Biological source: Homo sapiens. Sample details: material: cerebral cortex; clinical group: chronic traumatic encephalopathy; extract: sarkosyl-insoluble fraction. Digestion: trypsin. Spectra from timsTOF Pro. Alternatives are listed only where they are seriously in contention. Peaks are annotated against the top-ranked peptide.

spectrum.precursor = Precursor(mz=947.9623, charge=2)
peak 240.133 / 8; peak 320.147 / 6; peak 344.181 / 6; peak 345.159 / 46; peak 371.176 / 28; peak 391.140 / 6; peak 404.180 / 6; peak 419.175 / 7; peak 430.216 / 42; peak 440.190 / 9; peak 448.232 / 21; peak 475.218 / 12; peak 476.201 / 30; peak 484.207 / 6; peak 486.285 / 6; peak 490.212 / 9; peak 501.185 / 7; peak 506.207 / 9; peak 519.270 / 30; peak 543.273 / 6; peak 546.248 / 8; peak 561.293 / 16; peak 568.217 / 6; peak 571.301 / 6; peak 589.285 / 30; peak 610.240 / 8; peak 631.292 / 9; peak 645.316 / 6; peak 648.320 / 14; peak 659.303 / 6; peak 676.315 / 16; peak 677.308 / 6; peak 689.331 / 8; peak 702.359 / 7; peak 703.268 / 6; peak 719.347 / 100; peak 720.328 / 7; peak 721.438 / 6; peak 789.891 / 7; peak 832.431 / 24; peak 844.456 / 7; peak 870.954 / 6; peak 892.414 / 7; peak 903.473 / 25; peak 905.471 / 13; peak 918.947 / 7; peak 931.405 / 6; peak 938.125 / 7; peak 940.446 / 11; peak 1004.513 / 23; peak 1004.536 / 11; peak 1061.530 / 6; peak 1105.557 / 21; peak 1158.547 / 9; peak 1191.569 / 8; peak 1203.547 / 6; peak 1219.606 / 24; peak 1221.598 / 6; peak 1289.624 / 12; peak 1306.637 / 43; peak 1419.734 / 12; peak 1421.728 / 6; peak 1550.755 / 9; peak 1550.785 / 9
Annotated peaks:
- 561.29: b5
- 648.32: b6
- 719.35: b7
- 1203.55: b11
- 1158.55: y9-18
- 543.27: b5-18
- 631.29: b6-17
- 659.30: b12-17^2
Peptide: HTGHKSAC(+71.04)VPNMTERR
How sure: 90%
Monoisotopic mass: 1893.9050 Da; Precursor mass error: +2.7 ppm; Matched intensity: 19%; Bond coverage: 4 of 15; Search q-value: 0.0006; Observed mass: 1893.910 Da